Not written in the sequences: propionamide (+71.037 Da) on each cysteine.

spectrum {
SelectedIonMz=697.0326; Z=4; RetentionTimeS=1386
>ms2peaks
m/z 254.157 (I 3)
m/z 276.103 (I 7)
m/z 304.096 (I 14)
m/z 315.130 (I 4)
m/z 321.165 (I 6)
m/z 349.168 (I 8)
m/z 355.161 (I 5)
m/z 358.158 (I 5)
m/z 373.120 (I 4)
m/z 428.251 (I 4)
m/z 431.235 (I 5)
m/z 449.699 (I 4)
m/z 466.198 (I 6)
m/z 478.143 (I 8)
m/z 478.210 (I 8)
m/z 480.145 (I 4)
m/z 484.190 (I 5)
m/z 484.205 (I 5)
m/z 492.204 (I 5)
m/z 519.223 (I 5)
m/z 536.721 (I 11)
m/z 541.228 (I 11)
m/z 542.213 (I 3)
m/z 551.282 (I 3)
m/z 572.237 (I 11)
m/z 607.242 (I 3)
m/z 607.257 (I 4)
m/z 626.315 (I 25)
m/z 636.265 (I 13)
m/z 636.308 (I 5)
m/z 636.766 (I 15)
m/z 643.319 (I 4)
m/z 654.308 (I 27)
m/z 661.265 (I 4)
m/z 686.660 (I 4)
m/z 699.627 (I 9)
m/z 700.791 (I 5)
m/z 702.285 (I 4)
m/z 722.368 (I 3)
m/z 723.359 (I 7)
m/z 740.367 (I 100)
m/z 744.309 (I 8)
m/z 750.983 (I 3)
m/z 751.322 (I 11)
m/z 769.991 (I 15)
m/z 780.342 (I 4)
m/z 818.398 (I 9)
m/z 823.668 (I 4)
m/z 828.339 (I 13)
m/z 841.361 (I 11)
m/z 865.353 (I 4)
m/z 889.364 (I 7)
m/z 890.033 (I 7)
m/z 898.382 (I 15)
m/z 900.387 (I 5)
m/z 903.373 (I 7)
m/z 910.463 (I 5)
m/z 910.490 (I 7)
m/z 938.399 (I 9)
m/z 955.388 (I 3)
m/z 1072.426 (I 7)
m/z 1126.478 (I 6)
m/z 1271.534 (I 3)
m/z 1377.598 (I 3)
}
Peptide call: CECGPGGHVTCQEGAACGPHEECR (prob. 99%)
PTMs: only the fixed ones; Elemental formula: C108H169N37O40S5; Matched intensity: 34%; Bond coverage: 15 of 23; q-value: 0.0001; From protein: IgGFc-binding protein (FCGBP, Q9Y6R7); Protein positions: 4817-4840; Taxon: Homo sapiens; Stretches of unproven order: C1-E2, P5-G6, G7-T10, C11-Q12, G14-A15, C23-R24
Interpreted peaks: 276.103 -> a2+, 304.096 -> b2+, 315.130 -> int. QEG, 349.168 -> y2+, 449.699 -> y7++, 478.143 -> b3+, 478.210 -> y3+, 536.721 -> y8++, 542.213 -> b10++, 572.237 -> y9++, 607.257 -> y4+, 636.265 -> y11++, 636.766 -> y11++ isotope, 699.627 -> y18+++, 700.791 -> y12++, 744.309 -> y5+, 750.983 -> y20+++, 769.991 -> y21+++, 841.361 -> y6+, 898.382 -> y7+, 1072.426 -> y8+, 1271.534 -> y11+

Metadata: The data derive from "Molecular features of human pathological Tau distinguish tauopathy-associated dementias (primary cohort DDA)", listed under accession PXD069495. The sample material stems from Homo sapiens. Enzyme used for proteolysis: trypsin. Analysis was carried out on timsTOF Pro.